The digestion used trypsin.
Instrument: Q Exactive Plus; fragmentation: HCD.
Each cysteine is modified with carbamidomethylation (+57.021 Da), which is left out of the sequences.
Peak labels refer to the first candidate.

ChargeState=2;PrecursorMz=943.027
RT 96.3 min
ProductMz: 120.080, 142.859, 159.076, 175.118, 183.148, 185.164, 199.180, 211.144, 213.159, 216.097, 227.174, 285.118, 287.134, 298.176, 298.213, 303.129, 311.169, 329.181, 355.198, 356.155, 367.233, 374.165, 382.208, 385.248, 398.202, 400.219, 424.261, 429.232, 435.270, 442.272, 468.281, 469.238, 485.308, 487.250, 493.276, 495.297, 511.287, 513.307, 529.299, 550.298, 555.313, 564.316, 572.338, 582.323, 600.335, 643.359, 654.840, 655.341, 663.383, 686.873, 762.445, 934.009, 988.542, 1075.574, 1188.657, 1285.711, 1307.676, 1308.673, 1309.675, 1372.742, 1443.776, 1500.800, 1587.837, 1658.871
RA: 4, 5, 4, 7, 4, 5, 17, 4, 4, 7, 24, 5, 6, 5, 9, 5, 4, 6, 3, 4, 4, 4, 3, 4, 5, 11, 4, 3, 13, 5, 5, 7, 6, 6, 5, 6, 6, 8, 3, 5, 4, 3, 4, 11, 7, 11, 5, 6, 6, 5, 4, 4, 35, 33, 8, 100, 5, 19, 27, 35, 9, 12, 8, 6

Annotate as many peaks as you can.
y1 +R	175.118
y3 +FL	435.270
y4 +D	550.298
y5 +L	663.383
y6 +V	762.445
y8 +PE	988.542
y9 +S	1075.574
y10 +I	1188.657
y11 +P	1285.711
y11^2	643.359
y12 +S	1372.742
y12^2	686.873
y13 +A	1443.776
y14 +G	1500.800
y15 +S	1587.837
y16 +A	1658.871
b2 +LL	227.174
b3 +A	298.213
b4 +S	385.248
b6 +GA	513.307
b7 +S	600.335
b4-H2O	367.233
b6-H2O	495.297
b7-H2O	582.323
a2	199.180
a6	485.308
a7	572.338
precursor-H2O^2	934.009
int AS	159.076
int PI-CO	183.148
int VL-CO	185.164
int PI	211.144
int VL	213.159
int ASG	216.097
int ASGA	287.134
int SPI	298.176
int SGAS	303.129
int LASG	329.181
imm F	120.080

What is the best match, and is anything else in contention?
LLASGASPISPEVLDFLR
Assignment confidence: 99%